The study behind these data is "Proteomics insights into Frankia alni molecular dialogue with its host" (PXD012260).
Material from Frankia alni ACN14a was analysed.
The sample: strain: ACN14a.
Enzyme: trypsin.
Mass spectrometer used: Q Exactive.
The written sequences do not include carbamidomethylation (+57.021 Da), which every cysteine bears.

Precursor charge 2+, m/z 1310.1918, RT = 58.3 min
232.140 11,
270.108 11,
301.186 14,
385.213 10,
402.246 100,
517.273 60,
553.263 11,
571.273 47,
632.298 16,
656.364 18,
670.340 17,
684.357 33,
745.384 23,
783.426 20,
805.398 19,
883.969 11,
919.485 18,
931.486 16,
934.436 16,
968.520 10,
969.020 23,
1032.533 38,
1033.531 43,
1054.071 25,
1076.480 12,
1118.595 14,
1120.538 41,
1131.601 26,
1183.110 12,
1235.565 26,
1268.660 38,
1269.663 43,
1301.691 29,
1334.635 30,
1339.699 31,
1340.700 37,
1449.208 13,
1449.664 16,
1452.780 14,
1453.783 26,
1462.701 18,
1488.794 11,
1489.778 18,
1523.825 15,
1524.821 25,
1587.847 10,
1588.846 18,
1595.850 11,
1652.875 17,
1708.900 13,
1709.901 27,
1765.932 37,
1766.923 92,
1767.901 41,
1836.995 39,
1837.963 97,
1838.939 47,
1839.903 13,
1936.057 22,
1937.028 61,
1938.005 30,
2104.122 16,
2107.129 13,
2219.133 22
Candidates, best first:
* AAIEEGIVAGGGAALAHVTSVLDDGLGR [99%]
Molecular formula: C112H187N33O39
Explained intensity: 44%
Backbone bonds with an ion: 18 of 27
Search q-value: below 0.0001
From protein: Chaperonin GroEL 1 (groEL1, Q0RRL9)
Taxon: Frankia alni
Measured neutral mass: 2618.369 Da
Stretches of unproven order: A1-E4, E5-G6, G11-A13, S20-V21, G25-L26, G27-R28
Marked peaks: 232.140 is y2+; 402.246 is y4+; 517.273 is y5+; 632.298 is y6+; 745.384 is y7+; 931.486 is y9+; 1032.533 is y10+; 1131.601 is y11+; 1268.660 is y12+; 1339.699 is y13+; 1452.780 is y14+; 1523.825 is y15+; 1708.900 is y18+; 1765.932 is y19+; 385.213 is b4+; 571.273 is b6+; 684.357 is b7+; 783.426 is b8+; 1488.794 is b17+; 1587.847 is b18+; 553.263 is b6-H2O+; 656.364 is a7+; 1033.531 is y10+ M+1; 1269.663 is y12+ M+1; 1340.700 is y13+ M+1; 1524.821 is y15+ M+1; 1588.846 is b18+ M+1